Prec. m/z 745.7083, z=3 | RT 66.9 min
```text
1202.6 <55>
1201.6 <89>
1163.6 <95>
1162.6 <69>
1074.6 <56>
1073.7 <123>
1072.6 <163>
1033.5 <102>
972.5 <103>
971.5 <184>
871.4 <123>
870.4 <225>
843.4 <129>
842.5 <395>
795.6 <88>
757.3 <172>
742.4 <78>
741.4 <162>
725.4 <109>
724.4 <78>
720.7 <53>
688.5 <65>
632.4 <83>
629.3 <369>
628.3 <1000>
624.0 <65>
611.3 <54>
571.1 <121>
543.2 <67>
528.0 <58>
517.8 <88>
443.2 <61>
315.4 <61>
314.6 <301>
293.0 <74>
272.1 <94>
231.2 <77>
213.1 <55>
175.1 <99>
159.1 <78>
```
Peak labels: y1 at 175.1 | a2 or b4^2 at 272.1 | y5^2 at 314.6 | b8^2 at 517.8 | y9-18^2 at 528.0 | b4 at 543.2 | y5-17 at 611.3 | y5 at 628.3 | y5 13C at 629.3 | b10^2 at 632.4 | y6-17 at 724.4 | y6 at 741.4 | y6 13C at 742.4 | b6 at 757.3 | y7 at 842.5 | y7 13C at 843.4 | b7 at 870.4 | b7 13C at 871.4 | y8 at 971.5 | y8 13C at 972.5 | b8 at 1033.5 | y9 at 1072.6 | y9 13C at 1073.7 | b9 at 1162.6 | y10 at 1201.6 | y10 13C at 1202.6
Suggested sequence: WLKDDVLYETETLPNLER isolated at M+1
Certainty: about even
Could also be: WLKDDVLYETETLPN[+0.9840]LER (less likely)
Either deamidation, or the instrument picked a heavier isotope.
Neutral mass: 2234.103 Da (M+1 peak)

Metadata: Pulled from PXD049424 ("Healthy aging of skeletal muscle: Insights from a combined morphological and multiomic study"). Taxonomy: Homo sapiens. Conditions of this sample: material: skeletal muscle biopsy; clinical group: healthy (no neuromuscular disorder); extract: whole tissue protein lysate, tryptic digest. Proteins were proteolysed with trypsin. Setup: Orbitrap Fusion Lumos, HCD. Fragment tolerance: 0.5 m/z.